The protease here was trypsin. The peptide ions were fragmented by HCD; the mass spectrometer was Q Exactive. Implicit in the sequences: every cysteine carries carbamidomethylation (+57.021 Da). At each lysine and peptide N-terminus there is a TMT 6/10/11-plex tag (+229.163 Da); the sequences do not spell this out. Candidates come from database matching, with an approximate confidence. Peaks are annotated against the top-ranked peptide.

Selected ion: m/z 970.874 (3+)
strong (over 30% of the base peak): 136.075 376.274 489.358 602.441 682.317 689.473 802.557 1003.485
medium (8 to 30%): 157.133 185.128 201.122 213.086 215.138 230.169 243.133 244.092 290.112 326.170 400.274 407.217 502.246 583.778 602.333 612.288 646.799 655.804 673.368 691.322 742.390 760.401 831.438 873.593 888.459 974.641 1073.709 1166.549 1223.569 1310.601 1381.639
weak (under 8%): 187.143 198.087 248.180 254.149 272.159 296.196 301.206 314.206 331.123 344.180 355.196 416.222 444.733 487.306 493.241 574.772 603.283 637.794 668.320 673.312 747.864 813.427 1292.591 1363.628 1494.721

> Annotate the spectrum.
136.075 = imm(Y), 157.133 = int. AI-CO, 185.128 = int. AI, 187.143 = int. TL-CO, 201.122 = int. VT, 215.138 = int. TL, 230.169 = whole tag, 243.133 = int. IE, 244.092 = int. AGD, 254.149 = int. SAI-H2O, 272.159 = int. SAI, 296.196 = int. TLV-H2O, 301.206 = b1, 314.206 = int. TLV, 326.170 = int. IET-H2O, 331.123 = int. SAGD, 344.180 = int. IET, 376.274 = y1, 400.274 = b2, 487.306 = b3, 489.358 = y2, 602.333 = b4, 602.441 = y3, 673.368 = b5, 689.473 = y4, 742.390 = b6-H2O, 760.401 = b6, 802.557 = y5, 813.427 = b7-H2O, 831.438 = b7, 873.593 = y6, 888.459 = b8, 974.641 = y7, 1003.485 = b9, 1073.709 = y8, 1166.549 = b10, 1223.569 = b11, 1292.591 = b12-H2O, 1310.601 = b12, 1363.628 = b13-H2O, 1381.639 = b13, 1494.721 = b14

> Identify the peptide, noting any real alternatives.
AVSDASAGDYGSAIETLVTAISLIK 0.99

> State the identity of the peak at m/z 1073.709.
The signal at m/z 1073.709 is annotated y8: the last 8 residues (VTAISLIK), charge 1+.

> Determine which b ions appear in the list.
b1, b2, b3, b4, b5, b6, b7, b8, b9, b10, b11, b12, b13 and b14.

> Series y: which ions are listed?
y1, y2, y3, y4, y5, y6, y7 and y8.

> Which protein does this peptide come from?
Cleavage and polyadenylation specificity factor subunit 6 (Cpsf6, Q6NVF9), residues 432 to 456.